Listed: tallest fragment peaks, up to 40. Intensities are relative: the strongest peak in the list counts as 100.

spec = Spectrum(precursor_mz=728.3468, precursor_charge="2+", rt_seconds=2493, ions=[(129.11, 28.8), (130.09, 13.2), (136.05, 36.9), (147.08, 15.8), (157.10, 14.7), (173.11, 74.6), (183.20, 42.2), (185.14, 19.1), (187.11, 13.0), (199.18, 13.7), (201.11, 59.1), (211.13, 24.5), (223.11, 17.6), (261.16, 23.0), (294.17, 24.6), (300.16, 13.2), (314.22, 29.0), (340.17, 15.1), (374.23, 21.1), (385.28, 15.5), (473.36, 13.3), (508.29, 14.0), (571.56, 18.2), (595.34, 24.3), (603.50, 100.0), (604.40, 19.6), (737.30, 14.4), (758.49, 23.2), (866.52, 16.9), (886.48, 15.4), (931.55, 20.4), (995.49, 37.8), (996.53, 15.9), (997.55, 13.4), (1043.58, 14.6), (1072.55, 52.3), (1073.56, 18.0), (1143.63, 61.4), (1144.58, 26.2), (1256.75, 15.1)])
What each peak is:
m/z 147.08: y1
m/z 261.16: y2
m/z 374.23: y3
m/z 473.36: y4
m/z 866.52: y7
m/z 995.49: y8
m/z 603.50: y10++
m/z 737.30: b6
m/z 129.11: y1-H2O
m/z 223.11: a2
m/z 996.53: y8 13C
Ranked matches:
1) YSPIEM(ox)MDVLNK 0.60
2) YSPIEMM(ox)DVLNK 0.40
Protein match: Argininosuccinate synthase (argG, B8I1A1)
Protein positions: 237-248

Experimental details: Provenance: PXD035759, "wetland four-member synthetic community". A four-species synthetic wetland community (cellulolytic fermenter, sulfate reducer, hydrogenotrophic and acetoclastic methanogens) was grown on cellulose for 7 days, with or without daily sulfate addition, to study cross-feeding and the response to sulfate intrusion. Cell pellets lysed in SDS/DTT buffer at 60 °C, TCA/acetone precipitation, filter-aided sample preparation with Trypsin/LysC digestion; 2D-LC-MS/MS, label-free, on an Orbitrap instrument. Digestion was done with trypsin. Peptides were fragmented with HCD and the spectra were recorded on LTQ Orbitrap Elite. MS2 resolution: low (0.5 m/z tolerance).